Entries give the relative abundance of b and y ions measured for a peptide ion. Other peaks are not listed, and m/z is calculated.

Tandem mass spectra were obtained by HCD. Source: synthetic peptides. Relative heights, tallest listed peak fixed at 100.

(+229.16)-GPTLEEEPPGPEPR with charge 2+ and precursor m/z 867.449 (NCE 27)
175.12 : 5 "y1"
272.17 : 80 "y2"
287.19 : 24 "b1"
485.29 : 7 "b3"
498.27 : 4 "y4"
555.29 : 3 "y5"
598.38 : 10 "b4"
652.34 : 3 "y6"
724.36 : 1 "y13^2"
727.42 : 13 "b5"
749.39 : 100 "y7"
856.46 : 19 "b6"
878.44 : 9 "y8"
985.50 : 59 "b7"
1007.48 : 5 "y9"
1082.56 : 2 "b8"
1136.52 : 4 "y10"
1236.63 : 2 "b10"
1249.61 : 2 "y11"
1447.71 : 2 "y13"
1462.73 : 6 "b12"

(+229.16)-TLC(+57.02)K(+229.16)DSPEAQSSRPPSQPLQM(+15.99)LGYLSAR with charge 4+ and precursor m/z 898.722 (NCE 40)
175.12 : 33 "y1"
246.16 : 6 "y2"
331.22 : 19 "b1"
333.19 : 5 "y3"
444.30 : 10 "b2"
446.27 : 5 "y4"
481.30 : 6 "b4^2"
538.81 : 100 "b5^2"
582.33 : 25 "b6^2"
604.33 : 6 "b3"
609.34 : 5 "y5"
630.85 : 1 "b7^2"
640.34 : 11 "b13^3"
666.36 : 20 "y6"
695.38 : 28 "b8^2"
730.89 : 15 "b9^2"
734.05 : 3 "b16^3"
776.74 : 22 "b17^3"
779.44 : 15 "y7"
794.92 : 18 "b10^2"
809.09 : 6 "b18^3"
837.44 : 14 "y15^2"
838.44 : 8 "b11^2"
839.42 : 1 "y23^3"
846.78 : 13 "b19^3"
881.96 : 9 "b12^2"
889.47 : 15 "b20^3"
926.48 : 2 "y8"
938.48 : 6 "b21^3"
960.01 : 6 "b13^2"
1008.53 : 3 "b14^2"
1054.54 : 2 "y9"
1076.62 : 10 "b5"
1100.58 : 10 "b16^2"
1163.65 : 5 "b6"
1164.60 : 13 "b17^2"
1269.67 : 6 "b19^2"
1333.70 : 3 "b20^2"
1463.76 : 3 "b22^2"

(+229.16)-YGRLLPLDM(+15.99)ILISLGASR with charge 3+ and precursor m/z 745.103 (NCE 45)
175.12 : 28 "y1"
262.15 : 3 "y2"
303.68 : 26 "b3^2"
333.19 : 3 "y3"
360.22 : 4 "b4^2"
390.21 : 10 "y4"
393.23 : 7 "b1"
416.77 : 8 "b5^2"
450.26 : 5 "b2"
465.29 : 8 "y9^2"
503.29 : 10 "y5"
521.83 : 6 "b7^2"
579.35 : 100 "b8^2"
590.33 : 29 "y6"
606.36 : 6 "b3"
652.87 : 9 "y12^2"
703.41 : 35 "y7"
709.41 : 4 "b10^2"
765.95 : 2 "b11^2"
816.49 : 34 "y8"
832.52 : 4 "b5"
929.58 : 13 "y9"
1157.69 : 21 "b8"

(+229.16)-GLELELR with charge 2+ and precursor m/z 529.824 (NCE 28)
175.12 : 7 "y1"
288.20 : 23 "y2"
400.28 : 1 "b2"
529.32 : 15 "b3"
530.33 : 100 "y4"
642.40 : 5 "b4"
771.45 : 27 "b5"
772.46 : 6 "y6"
884.53 : 4 "b6"

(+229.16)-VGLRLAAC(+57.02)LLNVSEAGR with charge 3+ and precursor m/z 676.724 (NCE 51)
175.12 : 76 "y1"
232.14 : 15 "y2"
303.18 : 61 "y3"
328.23 : 21 "b4^2"
329.24 : 34 "b1"
386.26 : 51 "b2"
420.29 : 8 "b6^2"
432.22 : 14 "y4"
455.81 : 20 "b7^2"
499.34 : 44 "b3"
519.25 : 38 "y5"
535.82 : 100 "b8^2"
592.36 : 41 "b9^2"
618.32 : 20 "y6"
648.90 : 21 "b10^2"
655.45 : 7 "b4"
705.93 : 24 "b11^2"
732.36 : 34 "y7"
839.57 : 7 "b6"
845.45 : 25 "y8"
910.60 : 11 "b7"
958.53 : 8 "y9"
1070.63 : 14 "b8"
1118.56 : 8 "y10"
1189.60 : 13 "y11"
1260.64 : 14 "y12"
1373.72 : 7 "y13"

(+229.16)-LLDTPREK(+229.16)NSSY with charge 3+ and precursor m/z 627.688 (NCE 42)
182.08 : 7 "y1"
269.11 : 5 "y2"
343.25 : 32 "b1"
456.34 : 21 "b2"
463.29 : 2 "b6^2"
527.81 : 1 "b7^2"
556.80 : 2 "y7^2"
571.37 : 100 "b3"
605.32 : 11 "y8^2"
655.85 : 27 "y9^2"
672.41 : 20 "b4"
713.36 : 2 "y10^2"
769.90 : 5 "y11^2"
827.45 : 7 "y5"
956.49 : 7 "y6"
1054.61 : 3 "b7"
1209.64 : 1 "y8"
1310.69 : 1 "y9"

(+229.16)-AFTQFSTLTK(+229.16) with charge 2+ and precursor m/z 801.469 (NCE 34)
301.21 : 100 "b1"
376.28 : 66 "y1"
448.28 : 61 "b2"
477.32 : 57 "y2"
549.32 : 38 "b3"
590.41 : 25 "y3"
677.38 : 40 "b4"
691.46 : 21 "y4"
778.49 : 39 "y5"
824.45 : 23 "b5"
911.48 : 12 "b6"
925.56 : 25 "y6"
1012.53 : 11 "b7"
1053.61 : 12 "y7"
1125.61 : 10 "b8"
1154.66 : 16 "y8"
1226.66 : 8 "b9"
1301.73 : 12 "y9"

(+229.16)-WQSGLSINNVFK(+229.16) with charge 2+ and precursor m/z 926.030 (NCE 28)
376.28 : 98 "y1"
416.25 : 86 "b1"
523.34 : 100 "y2"
544.31 : 80 "b2"
622.41 : 23 "y3"
631.34 : 37 "b3"
688.36 : 26 "b4"
718.41 : 6 "y11^2"
736.46 : 23 "y4"
801.45 : 61 "b5"
850.50 : 46 "y5"
888.48 : 33 "b6"
963.58 : 24 "y6"
1001.56 : 20 "b7"
1050.61 : 43 "y7"
1115.60 : 11 "b8"
1163.70 : 8 "y8"
1220.72 : 20 "y9"
1229.65 : 14 "b9"
1307.75 : 32 "y10"
1328.72 : 23 "b10"
1435.81 : 16 "y11"
1475.78 : 12 "b11"

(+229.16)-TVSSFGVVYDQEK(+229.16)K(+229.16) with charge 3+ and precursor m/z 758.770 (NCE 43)
331.22 : 100 "b1"
367.27 : 11 "y2^2"
376.28 : 68 "y1"
430.29 : 46 "b2"
431.79 : 3 "y3^2"
495.82 : 28 "y4^2"
517.32 : 40 "b3"
604.35 : 55 "b4"
634.87 : 6 "y6^2"
684.40 : 7 "y7^2"
733.53 : 13 "y2"
751.42 : 25 "b5"
808.44 : 95 "b6"
862.58 : 8 "y3"
907.51 : 38 "b7"
990.63 : 8 "y4"
1006.58 : 15 "b8"
1105.66 : 7 "y5"
1268.73 : 8 "y6"
1284.67 : 9 "b10"
1367.79 : 6 "y7"